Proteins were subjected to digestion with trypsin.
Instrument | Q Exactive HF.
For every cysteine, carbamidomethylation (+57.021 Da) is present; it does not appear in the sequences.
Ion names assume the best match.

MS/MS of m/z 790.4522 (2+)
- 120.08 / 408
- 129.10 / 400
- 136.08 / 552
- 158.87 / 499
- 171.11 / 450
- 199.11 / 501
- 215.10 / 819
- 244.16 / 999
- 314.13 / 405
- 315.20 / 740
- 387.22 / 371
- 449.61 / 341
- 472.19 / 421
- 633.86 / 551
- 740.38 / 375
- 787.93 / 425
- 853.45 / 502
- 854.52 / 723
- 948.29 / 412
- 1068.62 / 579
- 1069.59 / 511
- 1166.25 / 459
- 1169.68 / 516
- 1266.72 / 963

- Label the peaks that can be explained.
  y2 244.16
y3 315.20
y8 854.52
y10 1068.62
y11 1169.68
y12 1266.72
y12++ 633.86
b2 215.10
y1-H2O 129.10
internal VA 171.11
internal PT 199.11
internal PTD 314.13

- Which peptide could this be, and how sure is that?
  VDVPTDVDVILVAPK
ID confidence: 0.99
Other contenders: none

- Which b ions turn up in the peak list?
  b2.

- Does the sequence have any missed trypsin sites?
  None.